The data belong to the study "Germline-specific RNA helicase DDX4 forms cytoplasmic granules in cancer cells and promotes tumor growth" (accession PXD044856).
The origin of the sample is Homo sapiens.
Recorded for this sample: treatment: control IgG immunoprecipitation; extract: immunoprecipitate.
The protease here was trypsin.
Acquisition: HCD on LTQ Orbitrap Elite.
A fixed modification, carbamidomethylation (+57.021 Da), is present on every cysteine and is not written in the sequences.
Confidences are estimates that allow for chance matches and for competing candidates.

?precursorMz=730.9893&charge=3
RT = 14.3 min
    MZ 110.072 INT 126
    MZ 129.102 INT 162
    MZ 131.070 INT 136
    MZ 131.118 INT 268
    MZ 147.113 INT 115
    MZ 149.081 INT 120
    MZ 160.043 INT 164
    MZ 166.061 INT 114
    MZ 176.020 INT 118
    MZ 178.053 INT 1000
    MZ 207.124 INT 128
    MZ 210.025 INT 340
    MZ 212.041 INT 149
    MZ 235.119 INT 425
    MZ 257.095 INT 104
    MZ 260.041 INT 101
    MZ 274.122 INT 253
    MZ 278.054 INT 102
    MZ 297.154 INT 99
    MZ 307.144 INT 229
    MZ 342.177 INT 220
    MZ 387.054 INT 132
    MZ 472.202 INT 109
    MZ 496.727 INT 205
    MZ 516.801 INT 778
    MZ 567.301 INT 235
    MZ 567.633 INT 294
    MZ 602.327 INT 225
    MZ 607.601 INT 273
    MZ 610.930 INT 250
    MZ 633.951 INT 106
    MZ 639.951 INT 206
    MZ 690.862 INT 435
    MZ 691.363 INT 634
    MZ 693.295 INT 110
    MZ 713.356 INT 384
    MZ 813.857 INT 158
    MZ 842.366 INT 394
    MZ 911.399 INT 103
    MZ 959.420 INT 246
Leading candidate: ICPHGPGYTTDGRDIDECK, probability 90%
Mods: only the fixed ones; Calculated monoisotopic mass: 2189.9470 Da; Matched intensity: 25%; Bonds covered: 8 of 18; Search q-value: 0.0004; Source protein: Fibrillin-2 (FBN2, P35556); Position in protein: 2436-2454; Protein's organism: Homo sapiens; Measured neutral mass: 2189.946 Da; Order not shown by the fragments: P6-D11, G12-E17
Marked peaks: 110.072 H immonium | 129.102 y1-H2O | 147.113 y1 | 274.122 b2 | 307.144 y2 | 496.727 y8++ | 607.601 y16+++ | 639.951 y17+++ | 693.295 y18+++ | 813.857 y14++ | 842.366 y15++ | 959.420 y17++